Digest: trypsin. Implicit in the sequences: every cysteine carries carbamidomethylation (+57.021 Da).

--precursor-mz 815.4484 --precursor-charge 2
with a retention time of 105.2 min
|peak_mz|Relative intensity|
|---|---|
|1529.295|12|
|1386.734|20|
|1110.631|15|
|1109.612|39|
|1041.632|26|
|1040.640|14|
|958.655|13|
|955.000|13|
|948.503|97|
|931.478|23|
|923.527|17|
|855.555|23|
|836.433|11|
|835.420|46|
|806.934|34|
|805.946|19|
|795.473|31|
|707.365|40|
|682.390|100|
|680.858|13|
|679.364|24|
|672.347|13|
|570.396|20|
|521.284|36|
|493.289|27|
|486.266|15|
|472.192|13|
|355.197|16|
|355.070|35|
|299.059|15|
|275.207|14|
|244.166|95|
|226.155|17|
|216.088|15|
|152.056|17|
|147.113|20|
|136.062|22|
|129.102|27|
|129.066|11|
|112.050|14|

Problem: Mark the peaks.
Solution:
147.113	y1 +K
244.166	y2 +P
486.266	y4 +NQ
682.390	y6 +PV
795.473	y7 +I
923.527	y8 +Q
1109.612	y9 +W
680.858	y11²⁺ +NH
521.284	b5
707.365	b6 +W
835.420	b7 +Q
948.503	b8 +I
1386.734	b12
129.102	y1-H2O
226.155	y2-H2O
355.197	y3-NH3
672.347	y11-NH3²⁺
931.478	b8-NH3
493.289	a5
679.364	a6
806.934	precursor-NH3²⁺

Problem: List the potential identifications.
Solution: LGVNHWQIPVNQPK
Match confidence: very strong, 99%

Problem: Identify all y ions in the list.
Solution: y1, y2, y4, y6, y7, y8, y9 and y11.

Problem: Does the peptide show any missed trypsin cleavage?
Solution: No, none.

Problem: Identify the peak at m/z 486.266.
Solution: mz=486.266; ion=y4; description=the last 4 residues (NQPK), charge 1+